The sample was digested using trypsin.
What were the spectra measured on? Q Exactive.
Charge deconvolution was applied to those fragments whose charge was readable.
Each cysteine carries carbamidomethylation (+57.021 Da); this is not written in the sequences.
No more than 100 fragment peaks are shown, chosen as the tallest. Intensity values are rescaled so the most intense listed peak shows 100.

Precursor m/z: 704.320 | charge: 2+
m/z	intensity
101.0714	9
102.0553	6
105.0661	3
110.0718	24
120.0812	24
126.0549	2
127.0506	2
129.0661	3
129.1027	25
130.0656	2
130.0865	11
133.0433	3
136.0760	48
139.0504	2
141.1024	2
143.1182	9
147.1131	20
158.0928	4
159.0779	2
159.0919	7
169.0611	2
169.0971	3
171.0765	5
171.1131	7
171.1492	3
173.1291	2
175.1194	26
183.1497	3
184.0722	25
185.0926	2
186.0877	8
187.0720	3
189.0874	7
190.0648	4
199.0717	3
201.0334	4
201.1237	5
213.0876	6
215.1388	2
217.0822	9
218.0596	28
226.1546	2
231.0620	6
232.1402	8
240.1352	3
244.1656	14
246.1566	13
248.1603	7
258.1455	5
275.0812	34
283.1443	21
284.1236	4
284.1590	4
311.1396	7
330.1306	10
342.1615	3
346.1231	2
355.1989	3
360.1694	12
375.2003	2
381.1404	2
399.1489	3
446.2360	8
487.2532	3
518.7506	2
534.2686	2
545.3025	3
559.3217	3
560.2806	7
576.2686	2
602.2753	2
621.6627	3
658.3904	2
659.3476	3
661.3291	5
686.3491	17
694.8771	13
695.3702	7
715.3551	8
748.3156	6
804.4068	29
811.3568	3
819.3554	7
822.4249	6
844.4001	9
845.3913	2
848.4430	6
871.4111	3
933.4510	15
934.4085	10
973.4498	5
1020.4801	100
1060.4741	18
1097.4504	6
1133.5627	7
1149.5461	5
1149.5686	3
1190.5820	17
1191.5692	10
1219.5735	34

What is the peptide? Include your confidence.
GCGISEVCVAEAR [very high]

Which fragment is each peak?
mz,ion
102.0553,immonium E
133.0433,immonium C(cam)
158.0928,y1-NH3
175.1194,y1
190.0648,a2
218.0596,b2
240.1352,internal-GIS-H2O
246.1566,y2
258.1455,internal-GIS
275.0812,b3
375.2003,y3
446.2360,y4
545.3025,y5
804.4068,y7
933.4510,y8
1020.4801,y9
1133.5627,y10
1190.5820,y11